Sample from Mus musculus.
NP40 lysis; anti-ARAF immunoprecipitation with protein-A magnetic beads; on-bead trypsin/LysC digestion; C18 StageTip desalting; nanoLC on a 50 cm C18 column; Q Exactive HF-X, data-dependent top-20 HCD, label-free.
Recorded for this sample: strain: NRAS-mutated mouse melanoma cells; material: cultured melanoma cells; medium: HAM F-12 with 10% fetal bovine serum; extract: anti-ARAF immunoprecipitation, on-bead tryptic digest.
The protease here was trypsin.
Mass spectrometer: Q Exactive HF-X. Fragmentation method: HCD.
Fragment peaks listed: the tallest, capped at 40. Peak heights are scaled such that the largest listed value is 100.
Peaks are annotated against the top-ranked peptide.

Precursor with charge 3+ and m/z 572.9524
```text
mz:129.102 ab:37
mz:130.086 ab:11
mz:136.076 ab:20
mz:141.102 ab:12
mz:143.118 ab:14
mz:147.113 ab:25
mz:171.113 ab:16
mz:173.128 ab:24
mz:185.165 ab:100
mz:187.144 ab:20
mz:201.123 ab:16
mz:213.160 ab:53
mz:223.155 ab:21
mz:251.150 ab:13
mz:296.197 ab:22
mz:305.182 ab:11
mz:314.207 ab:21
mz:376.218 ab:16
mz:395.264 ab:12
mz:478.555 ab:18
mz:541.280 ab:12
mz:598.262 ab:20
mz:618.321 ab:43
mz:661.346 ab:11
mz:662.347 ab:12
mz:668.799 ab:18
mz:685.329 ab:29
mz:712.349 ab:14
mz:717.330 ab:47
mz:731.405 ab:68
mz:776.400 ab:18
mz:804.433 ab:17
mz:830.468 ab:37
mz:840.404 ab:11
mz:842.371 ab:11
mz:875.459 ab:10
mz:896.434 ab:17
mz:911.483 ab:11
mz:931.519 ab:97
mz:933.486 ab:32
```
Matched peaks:
717.33  y(14)^2
129.10  y(1)-18
685.33  y(14)-64^2
147.11  y(1)
478.56  y(14)^3
668.80  y(13)^2
171.11  b(2)
143.12  a(2)
305.18  y(3)
130.09  y(1)-17
842.37  y(8)
875.46  b(9)
Interpretation: GLIPAGTQHSM[Oxidation]MATTGK
Confidence: low
Other contenders: GLIPAGTQHSMM[Oxidation]ATTGK (low)
These differ only in where the modification sits.
Species: Mus musculus
Neutral mass: 1715.835 Da
Further peaks fit a co-eluting peptide: VLTVINQTQK/2 at m/z 572.34, with b(2) 213.16, b(3) 314.21, y(3) 376.22, y(5) 618.32, y(6) 731.41, y(7) 830.47, y(8) 931.52